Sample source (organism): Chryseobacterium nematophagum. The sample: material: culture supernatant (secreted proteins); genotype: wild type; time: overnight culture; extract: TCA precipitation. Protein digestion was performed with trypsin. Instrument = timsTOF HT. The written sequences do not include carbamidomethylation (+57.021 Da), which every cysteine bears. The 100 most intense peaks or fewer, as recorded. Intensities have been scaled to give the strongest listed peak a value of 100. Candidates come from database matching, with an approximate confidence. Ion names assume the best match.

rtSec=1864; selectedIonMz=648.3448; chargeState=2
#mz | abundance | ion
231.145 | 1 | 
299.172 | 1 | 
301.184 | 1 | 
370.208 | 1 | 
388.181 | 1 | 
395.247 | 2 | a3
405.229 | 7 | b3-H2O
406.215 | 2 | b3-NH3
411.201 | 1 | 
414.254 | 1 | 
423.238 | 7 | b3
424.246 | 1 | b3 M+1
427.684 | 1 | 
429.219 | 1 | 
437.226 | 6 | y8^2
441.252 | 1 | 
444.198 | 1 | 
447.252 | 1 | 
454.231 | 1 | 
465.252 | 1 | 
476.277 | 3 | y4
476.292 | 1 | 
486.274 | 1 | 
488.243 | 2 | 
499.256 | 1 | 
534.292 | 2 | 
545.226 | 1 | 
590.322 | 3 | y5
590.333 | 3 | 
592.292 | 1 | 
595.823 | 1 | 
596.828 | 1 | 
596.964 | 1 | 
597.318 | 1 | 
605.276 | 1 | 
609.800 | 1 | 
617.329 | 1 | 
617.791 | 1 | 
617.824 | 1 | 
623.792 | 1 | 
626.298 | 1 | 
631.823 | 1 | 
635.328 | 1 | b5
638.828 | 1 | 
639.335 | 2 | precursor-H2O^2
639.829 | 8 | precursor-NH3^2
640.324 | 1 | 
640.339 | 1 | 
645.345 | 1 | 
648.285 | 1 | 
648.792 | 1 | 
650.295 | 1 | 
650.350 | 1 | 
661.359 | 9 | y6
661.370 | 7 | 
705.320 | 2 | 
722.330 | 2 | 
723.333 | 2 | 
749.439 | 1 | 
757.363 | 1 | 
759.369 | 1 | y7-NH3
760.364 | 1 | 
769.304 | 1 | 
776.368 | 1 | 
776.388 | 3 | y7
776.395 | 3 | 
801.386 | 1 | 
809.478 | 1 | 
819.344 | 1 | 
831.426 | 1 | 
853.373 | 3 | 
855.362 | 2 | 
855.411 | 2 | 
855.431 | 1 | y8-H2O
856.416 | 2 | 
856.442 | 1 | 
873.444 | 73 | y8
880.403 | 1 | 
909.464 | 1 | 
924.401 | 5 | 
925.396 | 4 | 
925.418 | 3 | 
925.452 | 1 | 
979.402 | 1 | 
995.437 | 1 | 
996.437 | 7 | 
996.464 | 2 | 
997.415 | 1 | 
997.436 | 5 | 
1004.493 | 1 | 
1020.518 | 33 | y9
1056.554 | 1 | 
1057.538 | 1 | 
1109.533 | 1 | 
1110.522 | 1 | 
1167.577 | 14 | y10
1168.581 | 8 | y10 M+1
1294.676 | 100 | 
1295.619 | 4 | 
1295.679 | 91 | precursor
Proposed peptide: KFFPDANSTLR, very high, 99%
Mods: none
Theoretical neutral mass: 1294.6670 Da
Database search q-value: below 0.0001
Observed mass: 1294.675 Da